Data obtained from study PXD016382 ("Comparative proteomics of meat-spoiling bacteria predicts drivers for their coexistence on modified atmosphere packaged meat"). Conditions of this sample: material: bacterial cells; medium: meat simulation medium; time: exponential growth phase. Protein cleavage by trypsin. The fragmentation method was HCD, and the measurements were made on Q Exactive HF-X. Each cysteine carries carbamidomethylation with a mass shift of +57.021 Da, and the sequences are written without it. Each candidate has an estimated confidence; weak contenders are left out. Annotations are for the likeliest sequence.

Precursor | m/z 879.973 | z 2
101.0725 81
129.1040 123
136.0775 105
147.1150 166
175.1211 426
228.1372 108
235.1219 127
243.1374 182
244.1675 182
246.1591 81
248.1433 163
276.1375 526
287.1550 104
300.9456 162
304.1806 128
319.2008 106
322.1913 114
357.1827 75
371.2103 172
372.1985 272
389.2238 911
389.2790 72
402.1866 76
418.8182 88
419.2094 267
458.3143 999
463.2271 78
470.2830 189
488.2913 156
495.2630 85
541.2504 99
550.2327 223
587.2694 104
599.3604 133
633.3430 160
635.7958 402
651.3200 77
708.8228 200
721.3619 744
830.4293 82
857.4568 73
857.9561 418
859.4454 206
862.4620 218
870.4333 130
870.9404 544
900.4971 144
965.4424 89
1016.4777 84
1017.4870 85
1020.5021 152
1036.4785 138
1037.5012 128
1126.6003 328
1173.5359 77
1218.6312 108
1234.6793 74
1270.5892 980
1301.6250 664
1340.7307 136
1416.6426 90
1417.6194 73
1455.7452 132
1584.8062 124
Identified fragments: [(175.1211, "y1 +R"), (246.1591, "y2 +A"), (458.3143, "y4 +VI"), (900.4971, "y8"), (1126.6003, "y10 +PE"), (1340.7307, "y12 +LT"), (304.1806, "b2 +FR"), (419.2094, "b3 +D"), (633.3430, "b5 +LT"), (859.4454, "b7 +PE"), (1301.6250, "b11"), (651.3200, "b11²⁺"), (1584.8062, "b14 +VIA"), (287.1550, "b2-NH3"), (402.1866, "b3-NH3"), (101.0725, "immonium Q")]
Match: FRDLTPEQQADVIAR
Reliability: 99%
Alternatives: none in contention
Modified residues: none | Molecular formula: C76H123N23O25 | Theoretical neutral mass: 1757.9060 Da | Matched intensity: 29% | Neutral mass: 1757.931 Da